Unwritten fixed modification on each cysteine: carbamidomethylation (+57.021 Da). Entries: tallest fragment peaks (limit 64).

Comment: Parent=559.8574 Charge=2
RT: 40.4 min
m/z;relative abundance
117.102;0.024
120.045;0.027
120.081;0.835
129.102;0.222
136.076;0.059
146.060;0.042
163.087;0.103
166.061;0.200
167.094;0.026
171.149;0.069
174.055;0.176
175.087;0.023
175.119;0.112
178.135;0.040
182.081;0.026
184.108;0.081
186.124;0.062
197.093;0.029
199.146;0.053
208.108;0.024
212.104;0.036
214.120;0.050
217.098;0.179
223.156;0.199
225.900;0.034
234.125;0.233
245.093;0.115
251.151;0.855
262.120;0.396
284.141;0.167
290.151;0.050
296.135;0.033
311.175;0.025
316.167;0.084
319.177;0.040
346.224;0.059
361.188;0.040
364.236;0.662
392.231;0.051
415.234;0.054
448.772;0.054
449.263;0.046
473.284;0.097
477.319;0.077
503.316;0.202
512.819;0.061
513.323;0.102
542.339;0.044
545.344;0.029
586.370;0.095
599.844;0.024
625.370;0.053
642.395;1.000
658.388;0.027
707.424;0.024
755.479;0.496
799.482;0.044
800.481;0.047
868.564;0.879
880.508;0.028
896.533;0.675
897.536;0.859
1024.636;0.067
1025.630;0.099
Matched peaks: y1-H2O (129.102) | a2 (223.156) | b2 (251.151) | b3-H2O (346.224) | b3 (364.236) | b4 (477.319) | y8++ (503.316) | y5-NH3 (625.370) | y5 (642.395) | y6 (755.479) | y7 (868.564)
Candidate peptides:
1. IHILERPLK | 0.99
Molecular formula: C52H91N15O12 | Monoisotopic mass: 1117.6972 Da | Precursor error: +2.8 ppm | Intensity explained: 44% | Bonds covered: 4 of 8 | Neutral mass: 1117.700 Da

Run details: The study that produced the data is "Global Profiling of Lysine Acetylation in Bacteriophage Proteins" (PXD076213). Digestion enzyme: trypsin. Fragmentation: HCD; instrument: Q Exactive HF.